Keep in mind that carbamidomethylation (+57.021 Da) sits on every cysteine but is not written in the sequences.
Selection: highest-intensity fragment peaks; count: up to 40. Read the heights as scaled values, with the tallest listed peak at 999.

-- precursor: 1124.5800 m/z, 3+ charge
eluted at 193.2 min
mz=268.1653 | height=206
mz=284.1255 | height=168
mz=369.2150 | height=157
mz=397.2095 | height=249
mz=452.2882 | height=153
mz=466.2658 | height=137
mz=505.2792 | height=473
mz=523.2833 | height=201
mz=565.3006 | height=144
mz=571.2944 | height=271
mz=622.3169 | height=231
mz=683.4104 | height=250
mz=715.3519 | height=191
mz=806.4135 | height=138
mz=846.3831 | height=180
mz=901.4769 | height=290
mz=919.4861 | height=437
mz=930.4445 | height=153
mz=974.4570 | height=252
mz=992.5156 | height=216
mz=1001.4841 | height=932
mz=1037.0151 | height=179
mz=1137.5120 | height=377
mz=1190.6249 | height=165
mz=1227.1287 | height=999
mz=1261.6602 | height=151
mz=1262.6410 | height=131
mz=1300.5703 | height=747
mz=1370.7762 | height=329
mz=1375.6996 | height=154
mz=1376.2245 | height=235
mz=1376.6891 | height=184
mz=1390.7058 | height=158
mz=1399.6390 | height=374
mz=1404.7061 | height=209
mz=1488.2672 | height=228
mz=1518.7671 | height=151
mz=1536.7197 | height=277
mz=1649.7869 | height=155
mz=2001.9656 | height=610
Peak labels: 571.2944 is y7, 715.3519 is y9, 846.3831 is y10, 974.4570 is y12, 1137.5120 is y13, 1300.5703 is y14, 1399.6390 is y15, 1536.7197 is y16, 1649.7869 is y17, 2001.9656 is y21, 1001.4841 is y21(2+), 1037.0151 is y22(2+), 1227.1287 is y26(2+), 1375.6996 is y29(2+), 1488.2672 is y32(2+), 268.1653 is b3, 397.2095 is b4, 565.3006 is b6, 622.3169 is b7, 806.4135 is b9, 919.4861 is b10, 1370.7762 is b15, 901.4769 is b10-H2O, 1190.6249 is b24-H2O(2+), 369.2150 is a4, 284.1255 is int(GPE), 452.2882 is int(PGLLA), 466.2658 is int(PPSAL)
Sequence: LGPEPAGPSIPGLLAPPSALHVYYGAMGSPGAGGGR (prob. 0.90)
Mods: none | Calculated monoisotopic mass: 3370.7132 Da | Error: +1.5 ppm | Explained intensity: 78% | Bond coverage: 17 of 35 | Protein: Transcription factor SOX-17 (SOX17, Q9H6I2) | Protein's organism: Homo sapiens | Order not shown by the fragments: L1-P3, P5-A6, P8-S9, P11-L14, P16-A19, G25-A26, G28-S29, P30-R36

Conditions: The sample analysed here came from Homo sapiens. Recorded for this sample: strain: OVISE; material: cultured cells; genotype: ARID1A mutant with tet-inducible wild-type ARID1A; treatment: doxycycline (ARID1A induction); dose: 1 µg/ml; time: 96 h; medium: RPMI 1640 with 10% fetal calf serum. The digestion used trypsin. Fragmented using HCD.